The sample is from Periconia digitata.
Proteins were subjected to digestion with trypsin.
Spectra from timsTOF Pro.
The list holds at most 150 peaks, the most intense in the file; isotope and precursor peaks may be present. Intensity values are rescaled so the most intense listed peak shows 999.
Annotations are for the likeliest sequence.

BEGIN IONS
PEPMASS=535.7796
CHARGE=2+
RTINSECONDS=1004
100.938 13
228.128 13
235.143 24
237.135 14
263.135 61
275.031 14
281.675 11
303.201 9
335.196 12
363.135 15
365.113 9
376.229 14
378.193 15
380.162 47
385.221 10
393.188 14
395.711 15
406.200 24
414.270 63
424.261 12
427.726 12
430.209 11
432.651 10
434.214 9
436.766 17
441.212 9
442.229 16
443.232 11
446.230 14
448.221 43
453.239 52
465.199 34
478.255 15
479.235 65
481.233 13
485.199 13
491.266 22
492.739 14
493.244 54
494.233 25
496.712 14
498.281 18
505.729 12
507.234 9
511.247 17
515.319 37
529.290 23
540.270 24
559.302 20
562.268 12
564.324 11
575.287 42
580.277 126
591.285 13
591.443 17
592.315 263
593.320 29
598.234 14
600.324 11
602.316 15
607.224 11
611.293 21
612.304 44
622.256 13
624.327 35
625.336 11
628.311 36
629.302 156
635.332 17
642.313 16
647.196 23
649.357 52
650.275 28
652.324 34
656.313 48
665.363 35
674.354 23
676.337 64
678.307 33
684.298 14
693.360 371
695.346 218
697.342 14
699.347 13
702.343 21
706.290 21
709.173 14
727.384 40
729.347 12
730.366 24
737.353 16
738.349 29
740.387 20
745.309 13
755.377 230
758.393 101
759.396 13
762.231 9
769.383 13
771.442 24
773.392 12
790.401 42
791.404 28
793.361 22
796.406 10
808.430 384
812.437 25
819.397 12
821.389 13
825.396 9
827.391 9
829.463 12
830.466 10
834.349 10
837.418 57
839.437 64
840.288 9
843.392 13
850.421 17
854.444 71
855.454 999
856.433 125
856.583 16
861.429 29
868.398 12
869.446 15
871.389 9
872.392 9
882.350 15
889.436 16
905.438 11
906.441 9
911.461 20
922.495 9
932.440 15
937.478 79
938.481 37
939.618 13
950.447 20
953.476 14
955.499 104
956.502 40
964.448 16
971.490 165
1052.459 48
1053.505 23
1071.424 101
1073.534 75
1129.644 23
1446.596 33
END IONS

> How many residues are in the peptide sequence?
Number of residues: 9.

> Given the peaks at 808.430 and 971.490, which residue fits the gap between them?
The separation is 163.060, consistent with tyrosine (Y) at residue mass 163.063.

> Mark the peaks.
* 235.143 = a(2)
* 263.135 = b(2)
* 376.229 = b(3)
* 378.193 = b(6)^2+
* 395.711 = y(7)-18^2+
* 427.726 = b(7)^2+
* 453.239 = y(4)
* 478.255 = b(8)^2+
* 479.235 = int NQHV
* 678.307 = y(6)-17
* 695.346 = y(6)
* 727.384 = a(6)
* 738.349 = b(6)-17
* 755.377 = b(6)
* 808.430 = y(7)
* 837.418 = b(7)-17
* 854.444 = b(7)
* 937.478 = b(8)-18
* 938.481 = b(8)-18 isotope
* 953.476 = y(8)-18
* 955.499 = b(8)
* 956.502 = b(8) isotope
* 971.490 = y(8)

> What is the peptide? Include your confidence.
VYLNQHVTP
P(correct): 99%

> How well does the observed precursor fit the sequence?
Calculated m/z: 535.7851; error: -10.3 ppm.

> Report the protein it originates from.
Uncharacterized protein (PDIGIT_LOCUS1752, A0A9W4XKT0), residues 112 to 120.